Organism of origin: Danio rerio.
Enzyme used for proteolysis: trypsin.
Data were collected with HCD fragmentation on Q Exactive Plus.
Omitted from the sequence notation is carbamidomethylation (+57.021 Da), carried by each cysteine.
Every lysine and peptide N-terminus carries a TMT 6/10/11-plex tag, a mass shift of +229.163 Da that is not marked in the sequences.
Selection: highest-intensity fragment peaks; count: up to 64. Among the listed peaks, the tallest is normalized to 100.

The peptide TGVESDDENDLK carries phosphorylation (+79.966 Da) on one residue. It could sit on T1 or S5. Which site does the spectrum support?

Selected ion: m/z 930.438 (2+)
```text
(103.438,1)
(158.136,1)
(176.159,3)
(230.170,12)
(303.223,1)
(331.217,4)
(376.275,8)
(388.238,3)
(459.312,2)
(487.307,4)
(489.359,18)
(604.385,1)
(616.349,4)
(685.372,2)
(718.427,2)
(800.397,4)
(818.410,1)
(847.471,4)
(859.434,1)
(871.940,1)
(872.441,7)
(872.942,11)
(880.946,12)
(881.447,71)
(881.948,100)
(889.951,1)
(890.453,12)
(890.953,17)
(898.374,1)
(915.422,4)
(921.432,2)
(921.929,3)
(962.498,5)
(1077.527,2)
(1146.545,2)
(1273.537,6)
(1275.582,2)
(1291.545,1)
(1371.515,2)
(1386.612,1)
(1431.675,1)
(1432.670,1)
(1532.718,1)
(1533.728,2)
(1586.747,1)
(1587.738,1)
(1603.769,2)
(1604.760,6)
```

Ion evidence (b1 at 331.217, b3 at 487.307 and b4 at 616.349) fits S5, not T1. The location is S5: TGVES(+79.97)DDENDLK.

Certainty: 0.99
Ion assignments: [(376.275, "y1"), (489.359, "y2"), (604.385, "y3"), (718.427, "y4"), (847.471, "y5"), (962.498, "y6"), (1077.527, "y7"), (331.217, "b1"), (388.238, "b2"), (487.307, "b3"), (616.349, "b4"), (898.374, "b6"), (1371.515, "b10"), (1146.545, "y8-H3PO4"), (1275.582, "y9-H3PO4"), (1431.675, "y11-H3PO4"), (685.372, "b5-H3PO4"), (800.397, "b6-H3PO4"), (915.422, "b7-H3PO4"), (1273.537, "b10-H3PO4"), (1386.612, "b11-H3PO4"), (303.223, "a1"), (459.312, "a3"), (881.447, "precursor-H3PO4^2+"), (921.432, "precursor-H2O^2+"), (921.929, "precursor-NH3^2+"), (230.170, "whole tag"), (881.948, "precursor-H3PO4^2+ 13C"), (1432.670, "y11-H3PO4 13C")]